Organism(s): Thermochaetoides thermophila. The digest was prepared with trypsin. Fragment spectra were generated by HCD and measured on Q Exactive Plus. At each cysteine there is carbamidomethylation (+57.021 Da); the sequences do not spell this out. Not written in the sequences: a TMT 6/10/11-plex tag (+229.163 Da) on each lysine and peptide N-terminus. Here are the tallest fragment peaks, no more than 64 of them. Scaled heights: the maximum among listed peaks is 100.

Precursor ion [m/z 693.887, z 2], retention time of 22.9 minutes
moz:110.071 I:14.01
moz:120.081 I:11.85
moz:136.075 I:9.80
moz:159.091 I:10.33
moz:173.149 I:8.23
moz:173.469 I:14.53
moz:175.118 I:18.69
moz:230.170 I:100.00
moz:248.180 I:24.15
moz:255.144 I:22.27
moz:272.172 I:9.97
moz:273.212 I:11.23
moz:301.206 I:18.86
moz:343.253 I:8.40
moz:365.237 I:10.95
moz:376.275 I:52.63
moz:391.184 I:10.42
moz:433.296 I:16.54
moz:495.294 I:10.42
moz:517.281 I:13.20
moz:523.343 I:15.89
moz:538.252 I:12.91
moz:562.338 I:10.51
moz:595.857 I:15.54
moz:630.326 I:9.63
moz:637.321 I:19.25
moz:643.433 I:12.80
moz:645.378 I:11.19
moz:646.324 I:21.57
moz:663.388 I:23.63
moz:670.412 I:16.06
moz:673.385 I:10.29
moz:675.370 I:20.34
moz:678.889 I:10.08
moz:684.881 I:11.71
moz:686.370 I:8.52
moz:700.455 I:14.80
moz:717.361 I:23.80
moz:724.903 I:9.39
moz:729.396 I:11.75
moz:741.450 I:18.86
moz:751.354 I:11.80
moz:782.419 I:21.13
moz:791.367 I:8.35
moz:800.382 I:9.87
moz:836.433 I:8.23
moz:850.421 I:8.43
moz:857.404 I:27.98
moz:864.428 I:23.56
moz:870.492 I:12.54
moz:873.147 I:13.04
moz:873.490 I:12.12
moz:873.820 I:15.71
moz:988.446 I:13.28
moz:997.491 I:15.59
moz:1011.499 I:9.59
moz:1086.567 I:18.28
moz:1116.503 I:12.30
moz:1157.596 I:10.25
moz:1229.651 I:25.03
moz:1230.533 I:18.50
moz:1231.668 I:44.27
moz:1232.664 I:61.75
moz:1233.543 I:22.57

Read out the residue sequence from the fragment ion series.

The precursor m/z of 693.887 at charge 2+ translates to a neutral mass of 1385.759 Da.

With water plus a proton (19.018) as the starting point, the y ladder from the C-terminus reads:
y1 376.275: +357.257 = K(+229.16)
y2 523.343: +147.068 = F
y3 670.412: +147.069 = F
y4 741.450: +71.038 = A
y5 870.492: +129.042 = E
y7 1086.567: +216.075 = possibly D + T, or E + S (order not shown)
Final y -> MH+: 300.20 = A with the terminal +229.16

In the b series, reading runs from the N-terminus and begins at a proton (1.007):
b1 301.206: +300.199 = A with the terminal +229.16
b3 517.281: +216.075 = possibly D + T, or E + S (order not shown)
b4 646.324: +129.043 = E
b5 717.361: +71.037 = A
b6 864.428: +147.067 = F
b7 1011.499: +147.071 = F
From the last b ion to the whole peptide (MH+ - H2O): 357.26 = K(+229.16)

The steps fix A[gap 216.075]EAFFK, where a mass stands for residues that they leave open.

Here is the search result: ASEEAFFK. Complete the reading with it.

The gap of 216.075 is SE, calculated 216.075.
The whole peptide comes to 1385.760 Da, against 1385.759 measured.

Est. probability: 0.99
Fragment matches: {"376.28": "y1+", "523.34": "y2+", "670.41": "y3+", "741.45": "y4+", "870.49": "y5+", "1086.57": "y7+", "301.21": "b1+", "517.28": "b3+", "646.32": "b4+", "717.36": "b5+", "864.43": "b6+", "1011.50": "b7+", "273.21": "a1+", "836.43": "a6+", "684.88": "p-H2O++", "120.08": "imm. F", "230.17": "intact tag"}